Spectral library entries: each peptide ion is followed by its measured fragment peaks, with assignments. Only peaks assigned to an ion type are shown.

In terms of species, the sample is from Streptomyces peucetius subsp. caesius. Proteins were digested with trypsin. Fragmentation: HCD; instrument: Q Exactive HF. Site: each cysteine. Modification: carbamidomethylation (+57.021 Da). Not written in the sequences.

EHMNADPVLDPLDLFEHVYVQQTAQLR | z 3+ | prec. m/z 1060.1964
249.098=0.938 [b2-H2O],
267.109=1.000 [b2],
326.171=0.267 [int LDP],
380.139=0.237 [b3-H2O],
398.150=0.516 [b3],
425.239=0.344 [int DPVL],
494.182=0.231 [b4-H2O],
512.191=0.161 [b4],
565.219=0.214 [b5-H2O],
583.234=0.158 [b5],
588.344=0.125 [y5],
671.865=0.100 [y11^2],
680.248=0.414 [b6-H2O],
698.257=0.396 [b6],
716.411=0.143 [y6],
844.463=0.338 [y7],
943.533=0.269 [y8],
1029.042=0.474 [y17^2],
1106.598=0.962 [y9],
1122.487=0.115 [b10],
1205.667=0.430 [y10],
1241.167=0.363 [y21^2],
1342.726=0.374 [y11],
1471.765=0.248 [y12],
1618.838=0.201 [y13],
1731.921=0.156 [y14],
2057.093=0.263 [y17]
Match confidence: 99%

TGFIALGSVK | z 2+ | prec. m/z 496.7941
72.082=0.205 [imm(V)],
74.061=0.116 [a1],
84.081=0.074 [imm(K-NH3)],
86.097=0.501 [imm(L/I)],
120.081=1.000 [imm(F)],
129.103=0.171 [y1-H2O],
130.087=0.038 [y1-NH3],
131.082=0.075 [a2],
143.118=0.066 [int LG-CO],
147.113=0.069 [y1],
157.134=0.033 [int IA-CO],
159.077=0.163 [b2],
171.113=0.040 [int LG],
177.102=0.218 [int GF-CO],
185.129=0.038 [int IA],
205.098=0.084 [int GF],
246.181=0.037 [y2],
306.145=0.151 [b3],
390.235=0.086 [y4],
503.319=0.099 [y5],
574.357=0.285 [y6],
687.443=0.137 [y7]
Match confidence: 99%

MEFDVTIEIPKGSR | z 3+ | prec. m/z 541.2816
120.081=0.438 [imm(F)],
175.119=0.182 [y1],
187.144=0.261 [int TI-CO],
197.128=0.086 [int TI-H2O],
201.123=0.112 [int VT],
215.139=0.188 [int TI],
226.155=0.080 [int PK],
233.096=0.703 [a2],
243.134=0.118 [int IE],
261.091=0.391 [b2],
263.104=0.306 [int FD],
272.664=0.103 [y5^2],
298.140=0.142 [int DVT-H2O],
316.151=0.106 [int DVT],
319.173=0.080 [y3],
344.182=0.131 [int TIE],
374.134=0.119 [int EFD-H2O],
392.144=0.090 [int EFD],
447.269=0.078 [y4],
500.794=0.135 [y9^2],
527.296=0.090 [y5-NH3],
544.321=1.000 [y5],
657.404=0.362 [y6],
786.448=0.717 [y7],
899.533=0.352 [y8],
1000.580=0.489 [y9]
Match confidence: 99%

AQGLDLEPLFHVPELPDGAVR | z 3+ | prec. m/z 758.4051
175.119=0.094 [y1],
183.077=0.196 [b2-NH3],
183.149=0.054 [int PL-CO],
200.103=0.254 [b2],
201.124=0.042 [int LD-CO],
211.144=0.091 [int PL],
229.119=0.043 [int LD],
237.135=0.062 [int HV],
240.098=0.056 [b3-NH3],
257.124=0.235 [b3],
285.136=0.055 [int FH],
286.141=0.075 [int GLD],
353.182=0.046 [b4-NH3],
384.203=0.059 [int FHV],
402.247=0.368 [y4],
495.273=0.101 [int PLFH],
594.340=0.132 [int PLFHV],
614.327=0.108 [y6],
727.414=0.096 [y7],
773.924=0.072 [y14^2],
953.506=1.000 [y9],
1037.549=0.061 [y19^2],
1052.572=0.152 [y10],
1189.635=0.121 [y11],
1336.695=0.046 [y12],
1546.825=0.090 [y14]
Match confidence: 99%

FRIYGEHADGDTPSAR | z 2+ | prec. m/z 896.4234
175.119=0.256 [y1],
246.156=0.034 [y2],
287.150=0.142 [b2-NH3],
304.178=0.090 [b2],
400.233=0.055 [b3-NH3],
413.215=0.046 [y4-NH3],
430.243=0.117 [y4],
531.289=1.000 [y5],
631.281=0.033 [b11^2],
703.337=0.414 [y7],
738.397=0.042 [a6],
766.391=0.101 [b6],
887.422=0.146 [precursor-H2O^2],
887.915=0.302 [precursor-NH3^2],
903.452=0.030 [b7],
974.482=0.040 [b8],
1026.460=0.095 [y10],
1089.511=0.511 [b9],
1212.524=0.045 [y12],
1244.538=0.058 [b11-NH3],
1261.560=0.630 [b11],
1344.607=0.027 [b12-H2O],
1375.588=0.040 [y13],
1488.669=0.055 [y14]
Match confidence: 99%